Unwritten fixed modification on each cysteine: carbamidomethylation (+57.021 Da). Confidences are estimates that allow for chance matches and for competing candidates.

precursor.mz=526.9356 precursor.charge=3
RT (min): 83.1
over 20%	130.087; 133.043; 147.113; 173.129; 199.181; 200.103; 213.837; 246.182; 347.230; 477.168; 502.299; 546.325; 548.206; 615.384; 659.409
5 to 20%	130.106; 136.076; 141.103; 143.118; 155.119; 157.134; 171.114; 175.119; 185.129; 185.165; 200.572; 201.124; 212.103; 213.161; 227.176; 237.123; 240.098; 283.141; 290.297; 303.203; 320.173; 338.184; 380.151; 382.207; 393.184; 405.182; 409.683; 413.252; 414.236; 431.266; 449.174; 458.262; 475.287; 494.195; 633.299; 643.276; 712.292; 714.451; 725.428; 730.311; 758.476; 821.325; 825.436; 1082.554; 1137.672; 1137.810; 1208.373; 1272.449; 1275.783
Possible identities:
#1 SLHDALCVLAQTVK and an aluminium ion in place of three protons (+23.958 Da), position not fixed by the fragments 0.90
Protein: T-complex protein 1 subunit beta (CCT2, P78371) | Location: 389-402 | Protein's organism: Homo sapiens
Peaks accounted for: 130.087: y1-NH3; 133.043: immonium C(cam); 147.113: y1; 157.134: AL-CO internal; 173.129: a2; 185.129: AL internal; 185.165: VL-CO internal; 200.103: AQ internal; 201.124: b2; 213.161: VL internal; 246.182: y2; 320.173: b3-H2O; 338.184: b3; 347.230: y3; 414.236: LAQT internal; 449.174: a4; 458.262: y4-NH3; 475.287: y4; 477.168: b4; 546.325: y5; 548.206: b5; 643.276: b6-H2O; 659.409: y6; 758.476: y7; 821.325: b7

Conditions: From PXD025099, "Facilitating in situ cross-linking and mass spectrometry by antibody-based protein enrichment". The sample under study is from Homo sapiens. The sample: treatment: no cross-linker; extract: anti-CCT antibody immunoprecipitation. Enzyme used for proteolysis: trypsin. Note that the data were acquired on Q Exactive HF with HCD fragmentation.